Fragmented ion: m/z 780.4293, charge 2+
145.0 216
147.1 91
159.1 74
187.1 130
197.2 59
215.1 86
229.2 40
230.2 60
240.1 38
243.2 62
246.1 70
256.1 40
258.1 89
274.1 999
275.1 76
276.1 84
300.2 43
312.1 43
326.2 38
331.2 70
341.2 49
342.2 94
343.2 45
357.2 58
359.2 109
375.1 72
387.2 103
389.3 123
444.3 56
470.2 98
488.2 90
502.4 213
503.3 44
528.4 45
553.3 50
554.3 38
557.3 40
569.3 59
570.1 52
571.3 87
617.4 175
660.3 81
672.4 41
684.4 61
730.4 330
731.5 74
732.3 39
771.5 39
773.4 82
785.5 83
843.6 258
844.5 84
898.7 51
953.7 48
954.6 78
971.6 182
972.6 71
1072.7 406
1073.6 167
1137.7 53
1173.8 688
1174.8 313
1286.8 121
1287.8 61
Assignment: SGEITTQILDLLEK
Chance of being right: 99%
Lower-ranked matches: none
Chemical formula: C68H118N16O25
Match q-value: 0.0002
Source protein: Methionine aminopeptidase (map, B8I1L6)
Measured neutral mass: 1558.844 Da
Peak annotations: b3 274.1; y10 1173.8; y9 1072.7; y6 730.4; y10 iso1 1174.8; y7 843.6; b2 145.0; y4 502.4; y8 971.6; y5 617.4; y9 iso1 1073.6; y3 389.3; y11 1286.8; a4 359.2; b4 387.2; b5-H2O 470.2; y1 147.1; b5 488.2; y2-H2O 258.1; b6-H2O 571.3; y2 276.1; y7 iso1 844.5; y8-NH3 954.6; y6 iso1 731.5; y8 iso1 972.6; a3 246.1; y11 iso1 1287.8; y8-H2O 953.7; y4 iso1 503.3; b3-H2O 256.1; prec-H2O²⁺ 771.5

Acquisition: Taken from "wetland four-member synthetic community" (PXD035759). Sample conditions: organism: Ruminiclostridium cellulolyticum + Desulfovibrio vulgaris + Methanospirillum hungatei + Methanosaeta concilii; strain: H10 + Hildenborough + JF-1 + GP6; material: cells (quad-culture cell pellet); medium: modified VM medium with 10 g/L cellulose. Proteolytic enzyme: trypsin. The fragmentation method was HCD, and the measurements were made on LTQ Orbitrap Elite. Fragment m/z values are accurate only to about 0.5.